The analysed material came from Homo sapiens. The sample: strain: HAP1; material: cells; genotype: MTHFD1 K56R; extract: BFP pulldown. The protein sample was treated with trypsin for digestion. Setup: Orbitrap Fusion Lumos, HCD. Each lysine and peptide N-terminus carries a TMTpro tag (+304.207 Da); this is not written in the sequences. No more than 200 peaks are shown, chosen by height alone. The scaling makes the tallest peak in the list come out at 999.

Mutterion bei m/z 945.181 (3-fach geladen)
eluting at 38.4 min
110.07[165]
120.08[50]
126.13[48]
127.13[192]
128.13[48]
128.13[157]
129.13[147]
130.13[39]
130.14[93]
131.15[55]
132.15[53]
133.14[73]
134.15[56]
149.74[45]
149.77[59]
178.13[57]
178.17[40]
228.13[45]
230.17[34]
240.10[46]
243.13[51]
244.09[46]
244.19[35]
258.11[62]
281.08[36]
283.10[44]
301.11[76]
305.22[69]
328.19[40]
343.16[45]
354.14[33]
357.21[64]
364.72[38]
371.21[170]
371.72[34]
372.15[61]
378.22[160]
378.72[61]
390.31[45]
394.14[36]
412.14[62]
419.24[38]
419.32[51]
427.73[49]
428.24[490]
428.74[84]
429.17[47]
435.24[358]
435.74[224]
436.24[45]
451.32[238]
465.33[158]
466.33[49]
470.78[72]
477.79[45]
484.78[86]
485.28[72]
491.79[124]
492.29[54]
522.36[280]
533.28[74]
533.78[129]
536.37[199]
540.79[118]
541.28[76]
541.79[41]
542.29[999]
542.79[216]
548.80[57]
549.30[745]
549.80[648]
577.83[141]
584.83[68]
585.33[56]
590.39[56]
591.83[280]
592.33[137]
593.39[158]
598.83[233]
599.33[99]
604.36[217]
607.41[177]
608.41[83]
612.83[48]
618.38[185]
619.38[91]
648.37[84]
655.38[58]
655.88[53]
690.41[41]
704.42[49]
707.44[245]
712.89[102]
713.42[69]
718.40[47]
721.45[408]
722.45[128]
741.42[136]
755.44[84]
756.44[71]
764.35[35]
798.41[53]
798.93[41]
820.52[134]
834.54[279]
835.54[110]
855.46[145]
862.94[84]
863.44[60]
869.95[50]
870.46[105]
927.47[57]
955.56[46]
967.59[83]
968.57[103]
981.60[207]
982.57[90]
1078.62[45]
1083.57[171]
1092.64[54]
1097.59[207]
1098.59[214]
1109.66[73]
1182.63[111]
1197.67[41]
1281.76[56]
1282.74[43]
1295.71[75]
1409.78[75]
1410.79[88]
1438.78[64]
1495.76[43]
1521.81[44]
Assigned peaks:
451.32	y1
522.36	y2
593.39	y3
707.44	y4
820.52	y5
967.59	y6
604.36	b3
741.42	b4
371.21	b4²⁺
855.46	b5
428.24	b5²⁺
484.78	b6²⁺
1097.59	b7
549.30	b7²⁺
598.83	b8²⁺
655.38	b9²⁺
1438.78	b10
869.95	b13²⁺
690.41	y4-NH3
1078.62	y7-NH3
540.79	b7-NH3²⁺
390.31	a1
1410.79	a10
283.10	internal EGN-H2O
301.11	internal EGN
354.14	internal NEQ-H2O
372.15	internal NEQ
429.17	internal GNEQ
110.07	imm H
120.08	imm F
305.22	tag ion
126.13	tag reporter
127.13	tag reporter
128.13	tag reporter
128.13	tag reporter
129.13	tag reporter
130.13	tag reporter
130.14	tag reporter
131.15	tag reporter
132.15	tag reporter
133.14	tag reporter
134.15	tag reporter
428.74	b5²⁺+i
485.28	b6²⁺+i
549.80	b7²⁺+i
599.33	b8²⁺+i
655.88	b9²⁺+i
1098.59	b7+i
Possible sequences:
1. LGEHNIEVLEGNEQFINAAK, probability 99%
Modifications: only the fixed ones
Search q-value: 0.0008
Precursor neutral mass: 2832.521 Da